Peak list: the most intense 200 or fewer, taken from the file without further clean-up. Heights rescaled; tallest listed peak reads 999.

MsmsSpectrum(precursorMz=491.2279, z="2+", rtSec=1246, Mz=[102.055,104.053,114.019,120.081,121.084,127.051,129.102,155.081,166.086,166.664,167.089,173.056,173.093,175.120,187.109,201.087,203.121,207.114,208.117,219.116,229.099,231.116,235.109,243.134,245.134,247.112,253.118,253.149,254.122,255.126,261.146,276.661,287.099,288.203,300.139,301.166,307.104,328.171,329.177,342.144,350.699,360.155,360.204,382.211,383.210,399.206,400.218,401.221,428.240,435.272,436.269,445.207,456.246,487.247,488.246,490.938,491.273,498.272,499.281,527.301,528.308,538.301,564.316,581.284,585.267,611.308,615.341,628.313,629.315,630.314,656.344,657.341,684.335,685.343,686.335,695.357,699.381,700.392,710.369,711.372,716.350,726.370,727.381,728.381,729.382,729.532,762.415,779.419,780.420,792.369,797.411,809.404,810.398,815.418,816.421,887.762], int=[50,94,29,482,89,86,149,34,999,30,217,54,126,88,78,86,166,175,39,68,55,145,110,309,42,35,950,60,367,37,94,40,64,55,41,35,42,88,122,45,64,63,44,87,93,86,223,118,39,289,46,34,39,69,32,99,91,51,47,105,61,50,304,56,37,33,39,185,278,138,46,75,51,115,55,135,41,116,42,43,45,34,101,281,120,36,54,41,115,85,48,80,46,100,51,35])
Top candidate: GDNMEFLR - confident
Mods: none | Elemental formula: C41H64N12O14S | Monoisotopic mass: 980.4386 Da | Mass error: +2.7 ppm | Intensity explained: 17% | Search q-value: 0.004 | Precursor neutral mass: 980.441 Da
Peak identities:
imm. E 102.06
imm. M 104.05
imm. F 120.08
imm. F 13C 121.08
b2 173.06
y1 175.12
b3 287.10
y2 288.20
y3 435.27
y4 564.32
y5 695.36
y6-NH3 792.37
y6 809.40

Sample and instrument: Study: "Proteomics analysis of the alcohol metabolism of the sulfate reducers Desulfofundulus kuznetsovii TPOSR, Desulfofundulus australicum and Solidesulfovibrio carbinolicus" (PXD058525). Sample details: organism: Desulfofundulus kuznetsovii; strain: TPOSR; material: cells; genotype: wild type; treatment: electron donor: lactate (control); dose: 20 mM; time: mid-exponential phase; setting: 55 °C. The digestion used trypsin. MS2 spectra: HCD, acquired on Orbitrap Exploris 480.